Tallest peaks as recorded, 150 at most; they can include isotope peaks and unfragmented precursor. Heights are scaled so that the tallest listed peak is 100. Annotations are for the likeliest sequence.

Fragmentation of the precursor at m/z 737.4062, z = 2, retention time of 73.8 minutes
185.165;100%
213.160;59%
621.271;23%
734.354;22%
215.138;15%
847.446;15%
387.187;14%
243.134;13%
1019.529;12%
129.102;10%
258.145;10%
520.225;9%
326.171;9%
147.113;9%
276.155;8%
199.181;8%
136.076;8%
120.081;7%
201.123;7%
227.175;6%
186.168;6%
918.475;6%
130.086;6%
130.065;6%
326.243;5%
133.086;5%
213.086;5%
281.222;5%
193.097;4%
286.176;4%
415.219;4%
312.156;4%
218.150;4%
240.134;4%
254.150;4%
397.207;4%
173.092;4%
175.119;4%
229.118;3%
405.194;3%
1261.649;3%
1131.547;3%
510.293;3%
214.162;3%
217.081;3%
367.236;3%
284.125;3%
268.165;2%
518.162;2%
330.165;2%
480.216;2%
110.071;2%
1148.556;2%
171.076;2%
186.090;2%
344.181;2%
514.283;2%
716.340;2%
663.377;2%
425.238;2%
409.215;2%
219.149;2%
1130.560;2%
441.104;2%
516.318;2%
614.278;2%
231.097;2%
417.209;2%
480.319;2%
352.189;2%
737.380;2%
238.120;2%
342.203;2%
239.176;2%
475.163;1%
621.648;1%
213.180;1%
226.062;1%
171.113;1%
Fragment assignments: y1 +K 147.113; y2 +E 276.155; y3 +E 405.194; y4 +D 520.225; y5 +T 621.271; y6 +L 734.354; y7 +L 847.446; y8 +A 918.475; y9 +T 1019.529; y10 +E 1148.556; y11 +I 1261.649; b2 +VI 213.160; b3 +I 326.243; y1-H2O 129.102; y1-NH3 130.086; y2-H2O 258.145; y3-H2O 387.187; y6-H2O 716.340; y7-H2O++ 415.219; y10-H2O 1130.560; y10-NH3 1131.547; a2 185.165; internal TA 173.092; internal II-CO 199.181; internal ET-H2O 213.086; internal LT 215.138; internal TD 217.081; internal II 227.175; internal ET 231.097; internal IE 243.134; internal TAL-H2O 268.165; internal TAL 286.176; internal LTD-H2O 312.156; internal IET-H2O 326.171; internal LTD 330.165; internal IET 344.181; internal TDEE 475.163; a2 isotope 186.168; b2 isotope 214.162
Peptide matches:
1) VIIETALLTDEEK	very high
Molecular formula: C65H112N14O24 | Calculated monoisotopic mass: 1472.7974 Da | Precursor mass error: +0.3 ppm | Backbone bonds with an ion: 11 of 12 | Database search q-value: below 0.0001 | Source protein: Deoxyribose-phosphate aldolase (deoC, A0A0B6A9R5) | Protein positions: 127-139

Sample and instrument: Material from Priestia megaterium NBRC 15308 = ATCC 14581 was analysed. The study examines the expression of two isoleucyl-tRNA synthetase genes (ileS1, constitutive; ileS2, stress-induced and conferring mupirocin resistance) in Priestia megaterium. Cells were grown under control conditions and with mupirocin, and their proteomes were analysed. Recorded for this sample: strain: NBRC 15308 (ATCC 14581). The protease used was trypsin. MS/MS acquired on Q Exactive.